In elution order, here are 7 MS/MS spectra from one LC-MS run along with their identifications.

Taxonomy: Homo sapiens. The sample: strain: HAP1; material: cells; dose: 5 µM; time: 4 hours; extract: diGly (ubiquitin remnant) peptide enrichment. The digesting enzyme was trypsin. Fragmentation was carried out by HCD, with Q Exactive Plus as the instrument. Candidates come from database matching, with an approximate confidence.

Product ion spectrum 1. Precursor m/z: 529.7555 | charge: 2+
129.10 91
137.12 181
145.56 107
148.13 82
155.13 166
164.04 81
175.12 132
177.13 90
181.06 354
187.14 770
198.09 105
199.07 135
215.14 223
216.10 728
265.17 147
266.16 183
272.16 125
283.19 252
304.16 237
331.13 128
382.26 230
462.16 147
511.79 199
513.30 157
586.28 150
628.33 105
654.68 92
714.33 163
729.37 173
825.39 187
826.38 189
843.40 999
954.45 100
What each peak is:
| m/z | ion |
|---|---|
| 137.12 | y1-H2O |
| 155.13 | y1 |
| 198.09 | b2-H2O |
| 199.07 | b2-NH3 |
| 216.10 | b2 |
| 265.17 | y2-H2O |
| 266.16 | y2-NH3 |
| 283.19 | y2 |
| 382.26 | y3 |
| 513.30 | y4 |
| 628.33 | y5 |
| 729.37 | y6 |
| 825.39 | y7-H2O |
| 826.38 | y7-NH3 |
| 843.40 | y7 |
| 954.45 | y8-NH3 |
Suggested sequence: SQNTDMVQK(+8)
Reliability: 99%
Alternative assignments: none
Error: +1.0 ppm
Order not shown by the fragments: S1-Q2

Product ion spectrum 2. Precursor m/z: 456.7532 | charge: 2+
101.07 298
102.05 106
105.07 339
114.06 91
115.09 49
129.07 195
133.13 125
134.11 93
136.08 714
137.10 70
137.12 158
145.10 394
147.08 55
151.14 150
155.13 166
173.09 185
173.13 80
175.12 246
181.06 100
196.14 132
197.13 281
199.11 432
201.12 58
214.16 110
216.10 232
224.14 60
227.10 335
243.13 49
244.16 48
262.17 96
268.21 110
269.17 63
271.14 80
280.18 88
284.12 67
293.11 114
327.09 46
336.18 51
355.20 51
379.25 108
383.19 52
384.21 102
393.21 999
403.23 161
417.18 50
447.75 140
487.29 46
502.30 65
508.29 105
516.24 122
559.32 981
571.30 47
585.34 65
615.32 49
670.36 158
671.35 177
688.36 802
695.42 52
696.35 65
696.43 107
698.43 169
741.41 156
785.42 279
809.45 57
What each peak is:
| m/z | ion |
|---|---|
| 101.07 | a1 |
| 102.05 | Imm-E |
| 133.13 | y1-H2O |
| 134.11 | y1-NH3 |
| 136.08 | Imm-Y |
| 151.14 | y1 |
| 214.16 | a2 |
| 224.14 | b2-H2O |
| 262.17 | y2-H2O |
| 280.18 | y2 |
| 336.18 | y5++ |
| 379.25 | y3 |
| 384.21 | y6-NH3++ |
| 447.75 | parent-H2O++ |
| 508.29 | y4 |
| 516.24 | b4-H2O |
| 615.32 | b5-H2O |
| 671.35 | y5 |
Suggested sequence: QIYEVEK(+4)
Reliability: 90%
Alternative assignments: none
Error: +1.8 ppm
Order not shown by the fragments: Q1-I2

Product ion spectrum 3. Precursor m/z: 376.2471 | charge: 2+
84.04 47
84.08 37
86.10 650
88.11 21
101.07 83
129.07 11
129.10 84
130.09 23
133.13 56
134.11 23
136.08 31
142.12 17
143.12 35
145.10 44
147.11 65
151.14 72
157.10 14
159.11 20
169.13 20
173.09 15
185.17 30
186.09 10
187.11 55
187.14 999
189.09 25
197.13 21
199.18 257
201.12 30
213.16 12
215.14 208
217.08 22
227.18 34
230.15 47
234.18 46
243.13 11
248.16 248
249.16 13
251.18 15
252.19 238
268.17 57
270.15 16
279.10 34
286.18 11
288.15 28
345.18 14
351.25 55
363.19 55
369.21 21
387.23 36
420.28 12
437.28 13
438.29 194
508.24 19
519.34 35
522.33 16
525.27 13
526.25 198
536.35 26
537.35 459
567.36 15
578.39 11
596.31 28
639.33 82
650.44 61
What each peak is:
| m/z | ion |
|---|---|
| 86.10 | Imm-L/I |
| 133.13 | y1-H2O |
| 134.11 | y1-NH3 |
| 151.14 | y1 |
| 159.11 | int VS-CO |
| 185.17 | int LV-CO |
| 187.11 | int VS |
| 187.14 | a2 |
| 197.13 | b2-H2O |
| 201.12 | int VT |
| 213.16 | int LV |
| 215.14 | b2 |
| 234.18 | y2-H2O |
| 252.19 | y2 |
| 268.17 | int VSV-H2O |
| 270.15 | int SVT-H2O |
| 286.18 | int VSV |
| 288.15 | int SVT |
| 351.25 | y3 |
| 387.23 | int VSVT |
| 420.28 | y4-H2O |
| 438.29 | y4 |
| 519.34 | y5-H2O |
| 537.35 | y5 |
| 650.44 | y6 |
Suggested sequence: TLVSVTK(+4)
Reliability: 99%
Alternative assignments: none
Error: +1.0 ppm
Order not shown by the fragments: none

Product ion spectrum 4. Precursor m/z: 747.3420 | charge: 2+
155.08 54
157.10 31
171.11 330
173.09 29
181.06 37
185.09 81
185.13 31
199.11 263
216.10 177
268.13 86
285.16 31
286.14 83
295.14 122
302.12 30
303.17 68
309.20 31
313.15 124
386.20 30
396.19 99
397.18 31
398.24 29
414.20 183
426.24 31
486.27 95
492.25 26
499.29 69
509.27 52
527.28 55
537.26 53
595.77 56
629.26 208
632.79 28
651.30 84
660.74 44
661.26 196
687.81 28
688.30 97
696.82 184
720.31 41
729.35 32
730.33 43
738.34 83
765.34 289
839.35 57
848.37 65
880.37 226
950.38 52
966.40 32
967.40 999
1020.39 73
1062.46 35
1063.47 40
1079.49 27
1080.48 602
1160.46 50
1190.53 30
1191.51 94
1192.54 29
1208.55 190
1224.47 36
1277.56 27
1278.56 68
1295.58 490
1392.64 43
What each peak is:
| m/z | ion |
|---|---|
| 157.10 | int PS-CO |
| 171.11 | a2 |
| 185.09 | int PS |
| 199.11 | b2 |
| 216.10 | int SQ |
| 268.13 | b3-H2O |
| 286.14 | b3 |
| 295.14 | int PSQ-H2O |
| 309.20 | y2 |
| 313.15 | int PSQ |
| 386.20 | a4 |
| 396.19 | b4-H2O |
| 397.18 | b4-NH3 |
| 414.20 | b4 |
| 426.24 | int PSQL |
| 499.29 | a5 |
| 509.27 | b5-H2O |
| 527.28 | b5 |
| 537.26 | y3 |
| 595.77 | y9-H2O++ |
| 651.30 | y4 |
| 687.81 | y11-H2O++ |
| 688.30 | y11-NH3++ |
| 696.82 | y11++ |
| 729.35 | b7 |
| 738.34 | parent-H2O++ |
| 765.34 | y5 |
| 880.37 | y6 |
| 950.38 | y7-NH3 |
| 967.40 | y7 |
| 1063.47 | y8-NH3 |
| 1080.48 | y8 |
| 1190.53 | y9-H2O |
| 1191.51 | y9-NH3 |
| 1208.55 | y9 |
| 1277.56 | y10-H2O |
| 1278.56 | y10-NH3 |
| 1295.58 | y10 |
| 1392.64 | y11 |
Suggested sequence: TPSQLSDNNC[+125.0477]R[+6.0201]Q
Reliability: 90%
Alternative assignments: none

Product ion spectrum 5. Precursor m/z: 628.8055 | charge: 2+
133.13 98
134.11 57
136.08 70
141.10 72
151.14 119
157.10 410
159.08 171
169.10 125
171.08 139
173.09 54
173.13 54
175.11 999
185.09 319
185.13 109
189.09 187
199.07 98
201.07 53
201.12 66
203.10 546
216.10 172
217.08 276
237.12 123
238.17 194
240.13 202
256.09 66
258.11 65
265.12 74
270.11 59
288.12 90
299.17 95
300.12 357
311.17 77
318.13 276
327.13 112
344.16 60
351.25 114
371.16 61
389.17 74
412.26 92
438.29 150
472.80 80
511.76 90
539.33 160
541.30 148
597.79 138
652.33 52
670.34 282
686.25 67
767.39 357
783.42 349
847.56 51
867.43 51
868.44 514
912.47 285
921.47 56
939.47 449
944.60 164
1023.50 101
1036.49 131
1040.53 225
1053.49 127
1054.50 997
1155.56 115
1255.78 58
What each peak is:
| m/z | ion |
|---|---|
| 133.13 | y1-H2O |
| 134.11 | y1-NH3 |
| 151.14 | y1 |
| 171.08 | int TS-H2O |
| 173.09 | int AT |
| 173.13 | int SL-CO |
| 175.11 | a2 |
| 185.09 | b2-H2O |
| 189.09 | int TS |
| 199.07 | int TD-H2O |
| 201.12 | int SL |
| 203.10 | b2 |
| 217.08 | int TD |
| 238.17 | y2 |
| 300.12 | b3-H2O |
| 318.13 | b3 |
| 351.25 | y3 |
| 371.16 | b4-H2O |
| 389.17 | b4 |
| 438.29 | y4 |
| 539.33 | y5 |
| 767.39 | y6 |
| 868.44 | y7 |
| 921.47 | y8-H2O |
| 939.47 | y8 |
| 1036.49 | y9-H2O |
| 1054.50 | y9 |
| 1155.56 | y10 |
Suggested sequence: TTDATC[+125.0477]TSLSK[+4.0251]
Reliability: 90%
Alternative assignments: none

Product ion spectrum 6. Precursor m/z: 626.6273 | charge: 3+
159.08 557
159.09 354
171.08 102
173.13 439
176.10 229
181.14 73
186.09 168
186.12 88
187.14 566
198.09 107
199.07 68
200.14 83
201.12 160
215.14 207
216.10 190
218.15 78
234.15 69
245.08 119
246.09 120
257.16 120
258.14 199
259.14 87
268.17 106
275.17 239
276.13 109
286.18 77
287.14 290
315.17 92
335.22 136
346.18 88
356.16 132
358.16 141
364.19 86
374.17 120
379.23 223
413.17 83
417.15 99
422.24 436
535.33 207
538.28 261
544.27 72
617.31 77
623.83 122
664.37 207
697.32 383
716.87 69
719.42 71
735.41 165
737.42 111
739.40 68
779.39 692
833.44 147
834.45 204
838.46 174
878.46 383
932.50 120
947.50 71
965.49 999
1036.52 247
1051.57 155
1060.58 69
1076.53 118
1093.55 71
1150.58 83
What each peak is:
| m/z | ion |
|---|---|
| 159.09 | Imm-W |
| 198.09 | b2-H2O |
| 199.07 | b2-NH3 |
| 216.10 | b2 |
| 623.83 | y10++ |
| 697.32 | y6 |
| 716.87 | y11++ |
| 833.44 | y7 |
| 932.50 | y8 |
Suggested sequence: TNDDWWQVK(+8)PDENSK(+8)
Reliability: 90%
Alternative assignments: none
Error: +2.0 ppm
Order not shown by the fragments: T1-N2, W6-Q7, P10-K15

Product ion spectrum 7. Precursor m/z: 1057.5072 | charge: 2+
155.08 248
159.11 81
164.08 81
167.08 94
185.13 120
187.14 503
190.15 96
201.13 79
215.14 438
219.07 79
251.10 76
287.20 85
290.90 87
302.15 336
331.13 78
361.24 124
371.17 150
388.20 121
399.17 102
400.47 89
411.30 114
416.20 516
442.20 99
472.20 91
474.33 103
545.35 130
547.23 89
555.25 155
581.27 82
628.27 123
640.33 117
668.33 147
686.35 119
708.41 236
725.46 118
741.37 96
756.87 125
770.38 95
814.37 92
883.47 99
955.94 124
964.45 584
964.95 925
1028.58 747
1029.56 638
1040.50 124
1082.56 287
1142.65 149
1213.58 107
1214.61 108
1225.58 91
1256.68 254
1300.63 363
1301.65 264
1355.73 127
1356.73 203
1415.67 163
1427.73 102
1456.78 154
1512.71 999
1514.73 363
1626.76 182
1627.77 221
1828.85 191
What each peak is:
| m/z | ion |
|---|---|
| 159.11 | a2 |
| 185.13 | y1 |
| 302.15 | int PGF |
| 411.30 | y3 |
| 416.20 | int PGFN |
| 628.27 | int PGFNPD |
| 725.46 | y6 |
| 756.87 | y12++ |
| 814.37 | b8 |
| 955.94 | y16-NH3++ |
| 964.45 | y16++ |
| 964.95 | y16++ M+1 |
| 1082.56 | y8 |
| 1213.58 | y9 |
| 1300.63 | y10 |
| 1415.67 | y11 |
| 1512.71 | y12 |
| 1626.76 | y13 |
| 1627.77 | y13 M+1 |
Suggested sequence: SVPGFNPDSMC[+125.0477]ESQVIIR[+10.0083]
Reliability: 90%
Alternative assignments: none